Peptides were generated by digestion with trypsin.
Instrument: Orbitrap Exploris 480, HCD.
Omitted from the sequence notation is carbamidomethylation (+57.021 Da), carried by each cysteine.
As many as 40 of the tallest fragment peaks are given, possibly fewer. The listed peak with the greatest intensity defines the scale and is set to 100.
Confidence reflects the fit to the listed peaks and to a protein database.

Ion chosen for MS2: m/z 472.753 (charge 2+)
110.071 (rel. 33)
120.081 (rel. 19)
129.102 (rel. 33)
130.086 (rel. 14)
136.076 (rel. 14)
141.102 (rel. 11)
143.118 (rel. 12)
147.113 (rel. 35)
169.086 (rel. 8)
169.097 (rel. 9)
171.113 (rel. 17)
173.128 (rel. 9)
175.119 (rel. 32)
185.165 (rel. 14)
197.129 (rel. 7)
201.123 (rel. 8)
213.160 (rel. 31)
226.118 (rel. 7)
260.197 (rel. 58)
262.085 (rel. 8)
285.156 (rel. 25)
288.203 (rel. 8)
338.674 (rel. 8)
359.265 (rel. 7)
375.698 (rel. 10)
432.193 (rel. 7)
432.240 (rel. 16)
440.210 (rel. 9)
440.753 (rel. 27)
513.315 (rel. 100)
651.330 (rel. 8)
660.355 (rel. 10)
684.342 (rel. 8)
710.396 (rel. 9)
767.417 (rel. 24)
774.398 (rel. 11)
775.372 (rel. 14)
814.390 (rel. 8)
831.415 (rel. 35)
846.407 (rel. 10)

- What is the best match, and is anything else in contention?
  LGNM[Oxidation]PQIR
Estimated confidence: very high, 99%
Alternatives: none found

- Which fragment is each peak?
  143.118 a2; 171.113 b2; 175.119 y1; 285.156 b3; 288.203 y2; 432.193 b4; 440.753 parent-CH4SO++; 513.315 y4; 660.355 y5; 710.396 y6-CH4SO; 767.417 y7-CH4SO; 774.398 y6; 814.390 y7-NH3; 831.415 y7